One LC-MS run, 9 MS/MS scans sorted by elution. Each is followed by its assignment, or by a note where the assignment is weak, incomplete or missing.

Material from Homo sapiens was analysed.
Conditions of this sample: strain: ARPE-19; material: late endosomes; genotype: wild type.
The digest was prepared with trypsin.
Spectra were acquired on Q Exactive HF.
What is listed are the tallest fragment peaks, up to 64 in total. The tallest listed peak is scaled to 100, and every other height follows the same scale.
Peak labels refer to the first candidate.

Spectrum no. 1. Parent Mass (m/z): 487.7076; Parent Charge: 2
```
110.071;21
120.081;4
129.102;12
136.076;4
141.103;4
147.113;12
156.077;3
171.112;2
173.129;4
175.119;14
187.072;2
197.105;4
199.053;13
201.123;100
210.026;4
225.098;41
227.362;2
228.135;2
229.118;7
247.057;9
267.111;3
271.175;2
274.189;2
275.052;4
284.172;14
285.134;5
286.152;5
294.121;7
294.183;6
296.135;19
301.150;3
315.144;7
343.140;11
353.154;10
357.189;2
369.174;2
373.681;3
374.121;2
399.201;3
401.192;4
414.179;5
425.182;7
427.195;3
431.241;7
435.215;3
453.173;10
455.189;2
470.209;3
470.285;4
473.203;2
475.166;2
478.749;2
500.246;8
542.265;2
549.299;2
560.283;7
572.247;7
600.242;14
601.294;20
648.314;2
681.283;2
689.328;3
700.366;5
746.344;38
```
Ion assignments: {"imm. H": 110.07, "y5+": 601.29, "y2+": 284.17, "y1-H2O+": 129.10, "y1+": 147.11, "a2+": 247.06, "y4+": 500.25, "y6+": 700.37, "b2+": 275.05, "y3+": 399.20, "y5++": 301.15, "b4+": 475.17, "b3+": 374.12}
Plausible peptides:
  C(pyrocam)MVTTDHK: 75%
  none of these: 25%

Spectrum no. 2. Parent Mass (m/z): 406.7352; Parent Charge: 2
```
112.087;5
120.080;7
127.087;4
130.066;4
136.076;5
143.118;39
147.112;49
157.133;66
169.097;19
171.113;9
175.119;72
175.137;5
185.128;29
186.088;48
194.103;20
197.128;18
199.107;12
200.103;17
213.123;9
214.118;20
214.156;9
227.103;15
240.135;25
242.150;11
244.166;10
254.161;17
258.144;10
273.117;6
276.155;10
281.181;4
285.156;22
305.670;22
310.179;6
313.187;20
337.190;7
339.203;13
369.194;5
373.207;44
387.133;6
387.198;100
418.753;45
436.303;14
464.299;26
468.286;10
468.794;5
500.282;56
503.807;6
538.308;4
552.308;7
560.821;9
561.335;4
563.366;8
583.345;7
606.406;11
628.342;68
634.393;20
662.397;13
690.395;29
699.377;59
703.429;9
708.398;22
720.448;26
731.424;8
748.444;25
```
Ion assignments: {"y3+": 387.20, "y1+": 175.12, "y5+": 628.34, "a2+": 157.13, "y6+": 699.38, "y4+": 500.28, "b2+": 185.13, "y5-H2O++": 305.67, "b3+": 313.19, "int QLP": 339.20, "y2-NH3+": 273.12, "imm. R-NH3": 112.09}
Plausible peptides:
  LAQLPDR: 98%
Modified residues: none
Error: +0.8 ppm
Order not shown by the fragments: P5-D6

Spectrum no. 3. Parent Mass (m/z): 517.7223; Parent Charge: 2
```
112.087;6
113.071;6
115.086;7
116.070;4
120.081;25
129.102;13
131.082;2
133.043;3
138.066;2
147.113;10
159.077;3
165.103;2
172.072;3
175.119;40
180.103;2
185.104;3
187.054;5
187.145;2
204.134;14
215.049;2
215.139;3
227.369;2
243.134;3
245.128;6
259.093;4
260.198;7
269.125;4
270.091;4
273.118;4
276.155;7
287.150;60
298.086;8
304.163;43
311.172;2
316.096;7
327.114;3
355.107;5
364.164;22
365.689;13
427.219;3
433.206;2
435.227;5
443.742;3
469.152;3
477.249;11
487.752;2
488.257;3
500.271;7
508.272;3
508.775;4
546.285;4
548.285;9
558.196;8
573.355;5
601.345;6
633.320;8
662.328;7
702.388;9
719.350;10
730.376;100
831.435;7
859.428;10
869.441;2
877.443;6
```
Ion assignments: {"y3+": 364.16, "y2+": 204.13, "y1-H2O+": 129.10, "y4+": 477.25, "y1+": 147.11, "y7+": 719.35, "y5+": 548.29, "b6+": 558.20, "b3-H2O+": 298.09, "b3+": 316.10, "y6+": 662.33, "a2+": 187.05, "b4-H2O+": 355.11, "int TGN": 273.12, "b5-H2O+": 469.15, "imm. C(cam)": 133.04, "b2+": 215.05}
Plausible peptides:
  C(pyrocam)ATGNALC(cam)GK: 75%
  none of these: 25%

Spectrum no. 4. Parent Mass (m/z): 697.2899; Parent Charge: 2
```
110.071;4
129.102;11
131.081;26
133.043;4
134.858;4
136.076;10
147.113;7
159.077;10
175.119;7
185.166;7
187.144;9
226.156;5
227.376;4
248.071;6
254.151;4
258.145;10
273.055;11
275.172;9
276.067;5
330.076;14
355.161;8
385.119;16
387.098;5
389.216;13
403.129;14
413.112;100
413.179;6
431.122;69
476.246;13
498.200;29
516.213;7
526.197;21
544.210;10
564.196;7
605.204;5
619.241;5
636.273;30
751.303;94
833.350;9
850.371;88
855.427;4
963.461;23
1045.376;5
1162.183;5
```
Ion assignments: {"b4-H2O+": 413.11, "y6+": 751.30, "y7+": 850.37, "b4+": 431.12, "y5+": 636.27, "int GT-CO": 131.08, "y8+": 963.46, "b5-H2O+": 526.20, "a4+": 403.13, "b3+": 330.08, "y4+": 476.25, "y3+": 389.22, "b2+": 273.06, "y1-H2O+": 129.10, "int GT": 159.08, "b5+": 544.21, "y2-NH3+": 258.15, "y2+": 275.17, "y7-NH3+": 833.35, "y1+": 147.11, "a5+": 516.21, "int C(cam)S": 248.07, "y5-NH3+": 619.24, "int DC(cam)": 276.07, "imm. C(cam)": 133.04}
Plausible peptides:
  C(pyrocam)EGTIVDC(cam)SNQK: 75%
  none of these: 25%

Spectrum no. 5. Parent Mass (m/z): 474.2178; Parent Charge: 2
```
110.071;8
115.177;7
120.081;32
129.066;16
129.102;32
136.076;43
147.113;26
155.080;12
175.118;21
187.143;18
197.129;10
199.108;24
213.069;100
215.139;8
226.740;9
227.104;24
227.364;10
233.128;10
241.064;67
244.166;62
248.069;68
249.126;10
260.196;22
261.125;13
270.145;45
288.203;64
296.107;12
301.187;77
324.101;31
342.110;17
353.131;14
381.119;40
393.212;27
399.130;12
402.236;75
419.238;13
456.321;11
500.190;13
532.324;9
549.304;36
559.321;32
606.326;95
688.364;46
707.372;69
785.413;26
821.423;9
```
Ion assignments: {"a2+": 213.07, "y6+": 606.33, "y3+": 301.19, "y4+": 402.24, "y7+": 707.37, "b2+": 241.06, "y2+": 244.17, "b4-H2O+": 381.12, "y5+": 549.30, "y1-H2O+": 129.10, "imm. F": 120.08, "b3-H2O+": 324.10, "y1+": 147.11, "int PT": 199.11, "b3+": 342.11, "b4+": 399.13, "int GP": 155.08, "int FT": 249.13}
Plausible peptides:
  C(pyrocam)PTGFTGPK: 75%
  none of these: 25%

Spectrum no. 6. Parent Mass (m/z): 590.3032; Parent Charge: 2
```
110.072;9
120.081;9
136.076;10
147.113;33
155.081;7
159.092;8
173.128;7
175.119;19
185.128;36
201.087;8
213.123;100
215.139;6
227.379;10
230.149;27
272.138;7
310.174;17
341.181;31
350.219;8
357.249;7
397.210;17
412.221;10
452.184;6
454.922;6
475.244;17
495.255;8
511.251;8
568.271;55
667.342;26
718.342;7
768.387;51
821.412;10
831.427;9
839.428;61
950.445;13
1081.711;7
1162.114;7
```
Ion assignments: {"b2+": 213.12, "y8+": 839.43, "y5+": 568.27, "y7+": 768.39, "a2+": 185.13, "y1+": 147.11, "b3+": 341.18, "y6+": 667.34, "y9-H2O++": 475.24, "y3+": 397.21, "y2+": 310.17, "b4+": 412.22, "y8-H2O+": 821.41, "imm. Y": 136.08, "b5-H2O+": 495.26, "y4+": 511.25}
Plausible peptides:
  (fo)-ALQATVGNSYK: 90%
Modified residues: formylation on the N-terminus
Error: -1.1 ppm
Order not shown by the fragments: A1-L2

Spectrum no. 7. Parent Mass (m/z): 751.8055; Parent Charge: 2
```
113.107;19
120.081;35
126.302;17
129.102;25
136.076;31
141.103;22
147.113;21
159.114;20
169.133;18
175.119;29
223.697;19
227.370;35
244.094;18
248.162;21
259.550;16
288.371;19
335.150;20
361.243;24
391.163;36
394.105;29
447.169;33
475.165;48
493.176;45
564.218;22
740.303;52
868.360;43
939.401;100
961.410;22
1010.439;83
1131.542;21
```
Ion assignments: {"y7+": 939.40, "y8+": 1010.44, "y5+": 740.30, "b4-H2O+": 475.17, "b4+": 493.18, "y6+": 868.36, "imm. F": 120.08, "y3-NH3+": 447.17, "imm. Y": 136.08, "y1+": 175.12, "b3+": 394.11, "b5+": 564.22, "y2+": 335.15}
Plausible peptides:
  C(pyrocam)YSVAAQFEEC(cam)R: 70%
  none of these: 30%

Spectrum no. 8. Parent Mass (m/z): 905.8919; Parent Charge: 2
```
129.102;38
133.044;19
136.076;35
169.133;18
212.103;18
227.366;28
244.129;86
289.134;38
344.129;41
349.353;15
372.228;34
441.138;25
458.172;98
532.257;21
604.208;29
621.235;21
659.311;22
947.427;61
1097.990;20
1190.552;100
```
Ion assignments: {"y10+": 1190.55, "b4+": 458.17, "y2+": 244.13, "int PMD": 344.13, "int C(cam)K": 289.13, "imm. Y": 136.08, "y3+": 372.23, "b5-NH3+": 604.21, "b4-NH3+": 441.14, "b5+": 621.24, "y4+": 532.26, "imm. C(cam)": 133.04, "b2+": 212.10}
Plausible peptides:
  NPMDYPVEDAFC(cam)KPQ: 90%
Modified residues: carbamidomethylation on C12
Error: -0.5 ppm
Order not shown by the fragments: N1-P2, M3-D4, P6-F11, P14-Q15

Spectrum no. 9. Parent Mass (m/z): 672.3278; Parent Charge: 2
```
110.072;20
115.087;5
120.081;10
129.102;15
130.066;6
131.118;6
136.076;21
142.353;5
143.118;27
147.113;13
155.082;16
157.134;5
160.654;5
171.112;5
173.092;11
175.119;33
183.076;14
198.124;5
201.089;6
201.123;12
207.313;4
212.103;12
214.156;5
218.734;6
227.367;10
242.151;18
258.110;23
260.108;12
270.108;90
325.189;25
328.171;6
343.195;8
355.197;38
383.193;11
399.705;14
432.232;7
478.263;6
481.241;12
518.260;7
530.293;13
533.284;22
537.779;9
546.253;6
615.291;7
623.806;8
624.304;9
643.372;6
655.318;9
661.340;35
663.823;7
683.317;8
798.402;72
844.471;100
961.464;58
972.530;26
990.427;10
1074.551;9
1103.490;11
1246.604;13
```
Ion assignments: {"b3+": 270.11, "y6+": 798.40, "y7+": 961.46, "a4+": 355.20, "y5+": 661.34, "y1+": 175.12, "y4+": 533.28, "imm. Y": 136.08, "imm. H": 110.07, "b2+": 155.08, "y6++": 399.71, "y10+": 1246.60, "y7++": 481.24, "b4+": 383.19, "y8++": 537.78, "a6+": 655.32, "y10++ 13C": 624.30, "y8+": 1074.55, "b6+": 683.32, "y10++": 623.81, "parent-NH3++": 663.82, "y3+": 432.23, "y10-NH3++": 615.29, "a5+": 518.26, "b5+": 546.25}
Plausible peptides:
  PGDIYHQTWAR: 99%
Modified residues: none
Error: -0.6 ppm
Order not shown by the fragments: W9-A10